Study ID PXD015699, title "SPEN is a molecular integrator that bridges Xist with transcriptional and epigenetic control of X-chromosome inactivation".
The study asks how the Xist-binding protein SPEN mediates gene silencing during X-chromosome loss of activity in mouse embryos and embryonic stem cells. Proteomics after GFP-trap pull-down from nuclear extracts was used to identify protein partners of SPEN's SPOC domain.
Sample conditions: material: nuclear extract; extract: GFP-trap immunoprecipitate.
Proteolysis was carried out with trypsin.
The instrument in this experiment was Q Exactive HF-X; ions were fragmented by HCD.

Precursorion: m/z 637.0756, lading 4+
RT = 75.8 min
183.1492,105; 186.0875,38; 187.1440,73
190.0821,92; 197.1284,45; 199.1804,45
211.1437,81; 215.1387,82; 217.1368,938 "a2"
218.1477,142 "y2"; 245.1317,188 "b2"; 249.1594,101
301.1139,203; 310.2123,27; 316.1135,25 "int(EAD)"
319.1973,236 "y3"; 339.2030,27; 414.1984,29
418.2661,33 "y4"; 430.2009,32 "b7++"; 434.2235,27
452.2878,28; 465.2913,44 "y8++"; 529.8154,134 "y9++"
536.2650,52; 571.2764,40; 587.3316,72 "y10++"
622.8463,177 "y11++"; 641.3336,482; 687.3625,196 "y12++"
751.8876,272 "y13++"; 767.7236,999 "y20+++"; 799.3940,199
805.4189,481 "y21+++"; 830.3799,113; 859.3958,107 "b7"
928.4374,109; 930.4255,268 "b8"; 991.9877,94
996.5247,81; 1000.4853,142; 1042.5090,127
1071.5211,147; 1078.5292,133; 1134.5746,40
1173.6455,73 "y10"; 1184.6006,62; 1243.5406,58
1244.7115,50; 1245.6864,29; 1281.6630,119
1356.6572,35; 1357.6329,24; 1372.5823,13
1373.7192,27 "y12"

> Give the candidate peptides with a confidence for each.
1) MLAEREEALEEADELERLVTAK, near certain, 99%

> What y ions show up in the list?
y2, y3, y4, y8, y9, y10, y11, y12, y13, y20 and y21.

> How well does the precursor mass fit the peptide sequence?
By calculation the m/z is 637.0758, which means an error of -0.3 ppm.